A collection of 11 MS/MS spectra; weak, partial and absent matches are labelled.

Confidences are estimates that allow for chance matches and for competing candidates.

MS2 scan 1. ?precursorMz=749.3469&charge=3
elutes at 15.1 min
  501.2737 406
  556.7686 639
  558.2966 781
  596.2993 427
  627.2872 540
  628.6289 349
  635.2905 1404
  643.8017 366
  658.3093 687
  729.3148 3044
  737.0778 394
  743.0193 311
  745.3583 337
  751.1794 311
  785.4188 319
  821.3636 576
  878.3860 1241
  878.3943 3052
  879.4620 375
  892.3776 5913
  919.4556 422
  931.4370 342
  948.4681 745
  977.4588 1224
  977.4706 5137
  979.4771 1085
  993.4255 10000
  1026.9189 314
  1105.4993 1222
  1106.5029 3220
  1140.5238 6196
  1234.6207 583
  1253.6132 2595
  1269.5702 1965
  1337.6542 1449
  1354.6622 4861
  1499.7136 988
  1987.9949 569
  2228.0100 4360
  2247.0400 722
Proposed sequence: RTVDEGYGVYLTYN(-nh3)LDGGDR (35%)
Ion assignments: 635.2905 [y11²⁺]; 658.3093 [b6]; 729.3148 [y7]; 878.3943 [b8]; 892.3776 [y8]; 977.4706 [b9]; 993.4255 [y9]; 1106.5029 [y10]; 1140.5238 [b10]; 1253.6132 [b11]; 1269.5702 [y11]; 1354.6622 [b12]; 1499.7136 [b13-H2O]

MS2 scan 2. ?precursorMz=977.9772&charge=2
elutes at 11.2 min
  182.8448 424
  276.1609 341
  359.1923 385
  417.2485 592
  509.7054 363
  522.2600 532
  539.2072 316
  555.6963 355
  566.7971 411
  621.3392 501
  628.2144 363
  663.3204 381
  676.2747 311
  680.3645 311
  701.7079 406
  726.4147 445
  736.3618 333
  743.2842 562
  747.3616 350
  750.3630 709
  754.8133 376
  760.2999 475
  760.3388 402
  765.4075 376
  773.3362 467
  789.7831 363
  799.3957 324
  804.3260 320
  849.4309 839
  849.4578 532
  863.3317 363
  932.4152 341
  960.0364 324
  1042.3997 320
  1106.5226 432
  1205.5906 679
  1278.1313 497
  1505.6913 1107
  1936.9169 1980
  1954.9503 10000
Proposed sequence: TSVAYVEVNNNSM(ox)LNVGK (80%)
Ion assignments: 359.1923 [b4]; 417.2485 [y4]; 522.2600 [b5]; 747.3616 [y7-NH3]; 750.3630 [b7]; 849.4309 [b8]; 1106.5226 [y10]; 1205.5906 [y11]; 1954.9503 [prec]

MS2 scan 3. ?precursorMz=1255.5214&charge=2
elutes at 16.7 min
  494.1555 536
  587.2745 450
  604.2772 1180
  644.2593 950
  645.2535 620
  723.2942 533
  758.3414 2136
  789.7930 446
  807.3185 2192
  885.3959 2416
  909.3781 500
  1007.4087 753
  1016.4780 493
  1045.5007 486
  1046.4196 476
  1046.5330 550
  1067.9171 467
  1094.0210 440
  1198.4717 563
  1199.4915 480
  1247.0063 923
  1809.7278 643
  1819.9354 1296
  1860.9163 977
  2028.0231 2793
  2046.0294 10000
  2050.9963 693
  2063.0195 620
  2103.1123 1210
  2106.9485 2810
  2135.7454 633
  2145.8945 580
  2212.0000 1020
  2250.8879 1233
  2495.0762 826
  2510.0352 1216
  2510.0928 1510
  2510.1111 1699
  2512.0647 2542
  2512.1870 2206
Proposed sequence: YGLDGVDFDDEYAEYGNNGTAQP (60%)
Ion assignments: 587.2745 [y6]; 758.3414 [y8]; 1247.0063 [prec-NH3²⁺]; 1809.7278 [b16]; 2510.0352 [prec]

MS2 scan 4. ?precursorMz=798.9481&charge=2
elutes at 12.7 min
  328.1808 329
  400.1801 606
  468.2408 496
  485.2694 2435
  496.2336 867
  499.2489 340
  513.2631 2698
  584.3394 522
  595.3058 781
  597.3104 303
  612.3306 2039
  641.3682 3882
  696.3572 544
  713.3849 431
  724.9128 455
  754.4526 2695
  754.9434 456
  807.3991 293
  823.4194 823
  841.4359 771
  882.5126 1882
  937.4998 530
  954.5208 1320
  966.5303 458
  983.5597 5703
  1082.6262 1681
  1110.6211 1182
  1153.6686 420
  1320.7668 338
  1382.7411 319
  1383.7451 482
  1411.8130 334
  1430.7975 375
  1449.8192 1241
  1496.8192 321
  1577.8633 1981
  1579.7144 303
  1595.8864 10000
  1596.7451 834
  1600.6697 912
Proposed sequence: GEVNLVKTTGLHAAGK picked at isotope +2 (55%); else GEVNLVTKTGLHAAGK picked at isotope +2 (5%)
These differ by one swap of neighbours.
Ion assignments (best match): 400.1801 [b4]; 485.2694 [a5]; 496.2336 [b5-NH3]; 513.2631 [b5]; 584.3394 [a6]; 595.3058 [b6-NH3]; 612.3306 [b6]; 966.5303 [y10-NH3]; 983.5597 [y10]; 1082.6262 [y11]

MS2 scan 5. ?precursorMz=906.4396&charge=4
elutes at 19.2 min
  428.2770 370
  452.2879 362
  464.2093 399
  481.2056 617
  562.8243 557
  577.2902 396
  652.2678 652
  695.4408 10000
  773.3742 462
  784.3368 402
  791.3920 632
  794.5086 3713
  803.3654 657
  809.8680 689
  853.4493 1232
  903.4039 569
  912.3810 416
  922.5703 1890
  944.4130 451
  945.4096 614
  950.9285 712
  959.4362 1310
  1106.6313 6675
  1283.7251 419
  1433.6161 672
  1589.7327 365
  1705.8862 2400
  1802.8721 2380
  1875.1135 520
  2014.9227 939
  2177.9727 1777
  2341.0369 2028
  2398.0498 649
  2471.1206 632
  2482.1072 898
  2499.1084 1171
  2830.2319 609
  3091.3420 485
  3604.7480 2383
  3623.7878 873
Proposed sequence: LSYGGVDVSDKFDYAWNPYYGTW(ox)QVPGIALPK (40%)
Ion assignments: 452.2879 [internal PGIAL]; 481.2056 [internal PYYG]; 562.8243 [y10²⁺]; 577.2902 [b6]; 695.4408 [y7]; 773.3742 [b8-H2O]; 791.3920 [b8]; 794.5086 [y8]; 853.4493 [y15²⁺]; 922.5703 [y9]; 950.9285 [b17-NH3²⁺]; 959.4362 [b17²⁺]; 1589.7327 [b28-NH3²⁺]; 1705.8862 [y15]; 2014.9227 [b18]; 2177.9727 [b19]; 2341.0369 [b20]; 2398.0498 [b21]; 2471.1206 [a22]; 2482.1072 [b22-NH3]; 2499.1084 [b22]

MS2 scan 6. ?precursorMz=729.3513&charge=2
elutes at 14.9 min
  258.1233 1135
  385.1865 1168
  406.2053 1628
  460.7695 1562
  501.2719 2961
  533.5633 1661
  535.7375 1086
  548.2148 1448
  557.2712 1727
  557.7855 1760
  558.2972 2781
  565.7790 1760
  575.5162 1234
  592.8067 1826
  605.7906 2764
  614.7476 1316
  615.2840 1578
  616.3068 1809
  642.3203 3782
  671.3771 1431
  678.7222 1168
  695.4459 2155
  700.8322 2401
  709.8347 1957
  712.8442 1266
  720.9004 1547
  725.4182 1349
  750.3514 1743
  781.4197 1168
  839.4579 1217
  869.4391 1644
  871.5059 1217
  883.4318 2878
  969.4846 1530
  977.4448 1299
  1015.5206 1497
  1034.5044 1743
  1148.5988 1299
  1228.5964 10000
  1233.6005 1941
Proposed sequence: TQPTFGFTVNW(diox)K (30%)
Ion assignments: 557.2712 [b5-H2O]; 605.7906 [y10-H2O²⁺]; 615.2840 [b6-NH3]; 883.4318 [y7]; 1228.5964 [y10]

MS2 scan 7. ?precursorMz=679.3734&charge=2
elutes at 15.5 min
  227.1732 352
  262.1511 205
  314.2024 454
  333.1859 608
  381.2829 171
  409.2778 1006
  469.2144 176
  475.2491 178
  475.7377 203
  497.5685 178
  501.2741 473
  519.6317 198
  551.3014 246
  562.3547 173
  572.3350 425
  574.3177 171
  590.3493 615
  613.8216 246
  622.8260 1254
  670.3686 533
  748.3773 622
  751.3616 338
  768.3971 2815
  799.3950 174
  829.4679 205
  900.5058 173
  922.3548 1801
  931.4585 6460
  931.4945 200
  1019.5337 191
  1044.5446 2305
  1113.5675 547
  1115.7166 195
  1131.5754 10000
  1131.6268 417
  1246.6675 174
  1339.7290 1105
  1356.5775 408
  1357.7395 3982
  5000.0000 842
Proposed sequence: IISLYN(-nh3)IGPAASR (70%)
Ion assignments: 227.1732 [b2]; 262.1511 [y2]; 314.2024 [b3]; 333.1859 [y3]; 409.2778 [b4-H2O]; 501.2741 [y5]; 562.3547 [a5]; 572.3350 [b5-H2O]; 590.3493 [b5]; 613.8216 [y12-H2O²⁺]; 622.8260 [y12²⁺]; 670.3686 [prec-H2O²⁺]; 751.3616 [y8-NH3]; 768.3971 [y8]; 931.4585 [y9]; 1044.5446 [y10]; 1113.5675 [y11-H2O]; 1131.5754 [y11]; 1357.7395 [prec]

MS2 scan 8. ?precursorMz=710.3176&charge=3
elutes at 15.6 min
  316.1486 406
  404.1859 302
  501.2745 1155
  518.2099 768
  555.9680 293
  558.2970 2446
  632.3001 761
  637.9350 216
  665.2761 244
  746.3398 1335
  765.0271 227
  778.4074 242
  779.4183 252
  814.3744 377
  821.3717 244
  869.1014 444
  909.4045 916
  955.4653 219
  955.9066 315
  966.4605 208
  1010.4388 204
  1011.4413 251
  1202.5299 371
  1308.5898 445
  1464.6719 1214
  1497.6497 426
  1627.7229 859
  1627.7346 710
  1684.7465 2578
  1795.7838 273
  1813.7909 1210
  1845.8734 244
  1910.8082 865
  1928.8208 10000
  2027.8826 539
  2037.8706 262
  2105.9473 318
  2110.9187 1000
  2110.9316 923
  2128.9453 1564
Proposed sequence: none found

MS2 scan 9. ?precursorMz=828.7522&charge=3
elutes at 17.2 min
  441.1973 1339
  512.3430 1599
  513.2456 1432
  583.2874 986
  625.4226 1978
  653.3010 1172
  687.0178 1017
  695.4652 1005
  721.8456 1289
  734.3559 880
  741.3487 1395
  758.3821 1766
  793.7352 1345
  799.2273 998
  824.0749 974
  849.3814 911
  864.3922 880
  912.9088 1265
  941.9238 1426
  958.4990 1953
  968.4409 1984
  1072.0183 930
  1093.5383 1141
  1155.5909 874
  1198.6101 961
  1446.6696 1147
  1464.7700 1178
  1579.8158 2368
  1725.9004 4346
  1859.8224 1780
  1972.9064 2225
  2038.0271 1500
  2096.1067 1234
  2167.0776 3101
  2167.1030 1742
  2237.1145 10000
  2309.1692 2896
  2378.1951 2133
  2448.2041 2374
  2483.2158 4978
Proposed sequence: VLLSVLGNHQGAGFANFPSQQAASA (90%)
Ion assignments: 512.3430 [b5]; 625.4226 [b6]; 741.3487 [y8-H2O]; 1464.7700 [b15]; 1725.9004 [b17]; 1859.8224 [y19]; 1972.9064 [y20]; 2038.0271 [b20]; 2237.1145 [b22]; 2378.1951 [b24-NH3]

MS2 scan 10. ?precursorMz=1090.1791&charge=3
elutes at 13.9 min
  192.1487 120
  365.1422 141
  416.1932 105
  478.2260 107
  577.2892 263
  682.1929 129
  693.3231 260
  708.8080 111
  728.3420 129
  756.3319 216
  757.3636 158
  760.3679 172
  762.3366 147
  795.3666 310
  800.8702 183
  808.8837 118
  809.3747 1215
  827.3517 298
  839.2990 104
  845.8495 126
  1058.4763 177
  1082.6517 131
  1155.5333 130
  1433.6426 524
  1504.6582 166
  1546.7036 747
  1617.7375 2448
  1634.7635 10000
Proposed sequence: LSYGGVDVSDKFDYAWNPYYGTWQVPGIA (60%)
Ion assignments: 365.1422 [internal SYGG]; 416.1932 [internal TWQ]; 478.2260 [b5]; 577.2892 [b6]; 800.8702 [b15-NH3²⁺]; 809.3747 [b15²⁺]; 1546.7036 [b14]; 1617.7375 [b15]; 1634.7635 [y14-NH3]

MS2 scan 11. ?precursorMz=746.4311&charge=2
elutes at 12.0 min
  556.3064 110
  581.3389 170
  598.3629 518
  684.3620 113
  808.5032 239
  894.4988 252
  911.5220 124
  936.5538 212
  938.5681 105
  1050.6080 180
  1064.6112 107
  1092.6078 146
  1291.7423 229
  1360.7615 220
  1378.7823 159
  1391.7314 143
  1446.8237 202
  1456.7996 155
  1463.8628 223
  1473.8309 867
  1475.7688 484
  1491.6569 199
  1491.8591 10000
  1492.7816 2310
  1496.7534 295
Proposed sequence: TRALGVLPADLN(-nh3)LR (35%)
Ion assignments: 581.3389 [b6-NH3]; 598.3629 [b6]; 684.3620 [y6]; 808.5032 [b8]; 894.4988 [y8]; 1491.8591 [prec]

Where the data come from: The peptides result from digestion with trypsin. Mass spectrometer timsTOF Pro, fragmentation CID.